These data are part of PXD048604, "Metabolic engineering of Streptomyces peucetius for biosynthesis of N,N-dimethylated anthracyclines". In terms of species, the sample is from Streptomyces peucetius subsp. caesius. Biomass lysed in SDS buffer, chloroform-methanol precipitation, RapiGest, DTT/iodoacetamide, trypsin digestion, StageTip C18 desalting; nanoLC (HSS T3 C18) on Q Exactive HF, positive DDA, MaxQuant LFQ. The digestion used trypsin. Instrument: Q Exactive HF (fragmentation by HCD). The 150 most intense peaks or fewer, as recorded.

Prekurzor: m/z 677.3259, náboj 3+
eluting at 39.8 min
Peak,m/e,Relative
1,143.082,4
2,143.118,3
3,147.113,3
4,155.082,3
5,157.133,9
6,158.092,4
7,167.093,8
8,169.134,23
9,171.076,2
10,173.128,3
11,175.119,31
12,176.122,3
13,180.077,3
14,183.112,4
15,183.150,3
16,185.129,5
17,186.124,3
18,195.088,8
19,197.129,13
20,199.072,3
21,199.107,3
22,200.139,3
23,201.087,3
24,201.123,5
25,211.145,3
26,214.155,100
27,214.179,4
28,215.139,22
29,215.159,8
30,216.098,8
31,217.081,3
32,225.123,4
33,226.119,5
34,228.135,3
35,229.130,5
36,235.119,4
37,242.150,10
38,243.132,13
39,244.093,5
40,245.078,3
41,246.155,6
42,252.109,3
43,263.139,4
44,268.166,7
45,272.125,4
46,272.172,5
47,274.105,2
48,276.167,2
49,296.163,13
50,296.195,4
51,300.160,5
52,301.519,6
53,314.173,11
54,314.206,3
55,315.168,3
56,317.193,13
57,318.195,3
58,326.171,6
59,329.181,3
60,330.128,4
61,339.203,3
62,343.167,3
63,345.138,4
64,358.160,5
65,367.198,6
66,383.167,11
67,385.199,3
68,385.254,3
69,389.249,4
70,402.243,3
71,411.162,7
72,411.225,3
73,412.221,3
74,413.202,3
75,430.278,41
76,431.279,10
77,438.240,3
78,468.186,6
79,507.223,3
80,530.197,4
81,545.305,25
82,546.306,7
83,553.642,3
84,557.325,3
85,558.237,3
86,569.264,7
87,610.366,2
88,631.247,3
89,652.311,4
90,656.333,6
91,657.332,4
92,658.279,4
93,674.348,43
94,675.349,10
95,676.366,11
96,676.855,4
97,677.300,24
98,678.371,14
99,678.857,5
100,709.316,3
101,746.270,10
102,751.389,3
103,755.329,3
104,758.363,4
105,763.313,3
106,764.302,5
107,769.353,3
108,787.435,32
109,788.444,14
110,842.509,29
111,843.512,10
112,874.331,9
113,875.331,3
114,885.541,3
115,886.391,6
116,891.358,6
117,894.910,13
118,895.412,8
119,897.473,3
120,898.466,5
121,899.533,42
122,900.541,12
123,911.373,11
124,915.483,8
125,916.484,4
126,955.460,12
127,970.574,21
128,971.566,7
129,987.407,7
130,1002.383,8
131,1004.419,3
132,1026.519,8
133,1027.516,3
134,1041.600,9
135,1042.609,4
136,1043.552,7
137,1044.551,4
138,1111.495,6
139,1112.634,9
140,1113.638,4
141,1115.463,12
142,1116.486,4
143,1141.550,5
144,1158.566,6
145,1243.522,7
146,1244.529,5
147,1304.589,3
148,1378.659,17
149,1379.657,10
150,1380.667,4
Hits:
  [Carbamidomethyl]-AISEGHGYDQQLEDLAAR (confidence 0.70)
  another sequence or form (confidence 0.30)
Neutral mass: 2028.956 Da
Interpreted peaks:
- 214.155: a2
- 674.348: y6
- 430.278: y4
- 787.435: y7
- 175.119: y1
- 545.305: y5
- 215.139: int. LE-CO
- 1378.659: y12
- 788.444: y7 M+1
- 317.193: y3
- 894.910: y16²⁺
- 243.132: int. LE
- 1115.463: b10
- 1379.657: y12 M+1
- 675.349: y6 M+1
- 242.150: b2
- 431.279: y4 M+1
- 157.133: int. LA-CO
- 195.088: int. GH
- 1026.519: y9-NH3
- 167.093: int. GH-CO
- 216.098: int. DQ-CO
- 915.483: y8
- 895.412: y16²⁺ M+1
- 215.159: a2 M+1
- 411.162: int. SEGH
- 1043.552: y9
- 1243.522: b11
- 987.407: b9
- 546.306: y5 M+1
- 886.391: y16-NH3²⁺
- 246.155: y2
- 656.333: y6-H2O
- 1158.566: y10
- 185.129: int. LA
- 201.123: int. IS
- 244.093: int. DQ
- 1141.550: y10-NH3
- 229.130: y2-NH3
- 898.466: y8-NH3
- 1244.529: b11 M+1
- 358.160: int. LED
- 1044.551: y9 M+1
- 657.332: y6-H2O M+1
- 916.484: y8 M+1
- 158.092: y1-NH3
- 758.363: y13²⁺
- 143.082: int. AA
- 183.112: int. IS-H2O
- 1380.667: y12 M+2
- 652.311: b6
- 225.123: int. LE-H2O
- 318.195: y3 M+1
- 897.473: y8-H2O
- 252.109: int. GHG
- 199.072: int. SE-H2O
- 1027.516: y9-NH3 M+1
- 558.237: b10²⁺
- 173.128: int. IS-CO
- 709.316: b7
- 329.181: b3
- 176.122: y1 M+1
- 217.081: int. SE
- 245.078: int. ED
- 274.105: int. SEG